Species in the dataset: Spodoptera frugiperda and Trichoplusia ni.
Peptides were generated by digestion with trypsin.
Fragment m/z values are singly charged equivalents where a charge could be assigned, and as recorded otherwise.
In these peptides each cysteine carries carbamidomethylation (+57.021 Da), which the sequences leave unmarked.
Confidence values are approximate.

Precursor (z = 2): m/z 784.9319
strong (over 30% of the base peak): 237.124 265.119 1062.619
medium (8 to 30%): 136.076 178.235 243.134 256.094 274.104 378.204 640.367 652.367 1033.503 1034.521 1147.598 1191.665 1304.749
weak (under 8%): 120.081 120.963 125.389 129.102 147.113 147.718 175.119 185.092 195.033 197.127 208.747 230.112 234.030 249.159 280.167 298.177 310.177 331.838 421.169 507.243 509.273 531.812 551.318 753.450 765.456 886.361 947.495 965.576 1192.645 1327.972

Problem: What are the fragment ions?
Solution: y1 (147.113) | y2 (310.177) | y4 (551.318) | y5 (652.367) | y6 (765.456) | y8 (965.576) | y9 (1062.619) | y9++ (531.812) | y10 (1191.665) | y11 (1304.749) | b2 (265.119) | b3 (378.204) | b4 (507.243) | y1-H2O (129.102) | a2 (237.124) | int. PS (185.092) | int. TQ (230.112) | int. LE (243.134) | int. PSI-H2O (280.167) | int. PSI (298.177) | int. PSIITQ (640.367) | immonium Y (136.076)

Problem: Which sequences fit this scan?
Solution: TYLEPSIITQLYK (high, 99%)

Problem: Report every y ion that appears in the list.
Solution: y1, y2, y4, y5, y6, y8, y9, y10 and y11.

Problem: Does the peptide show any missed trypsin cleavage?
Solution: It has none.

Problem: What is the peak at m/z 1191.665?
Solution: Peak m/z 1191.665 -> y10: the last 10 residues (EPSIITQLYK), charge 1+.

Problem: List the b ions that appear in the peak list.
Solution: b2, b3 and b4.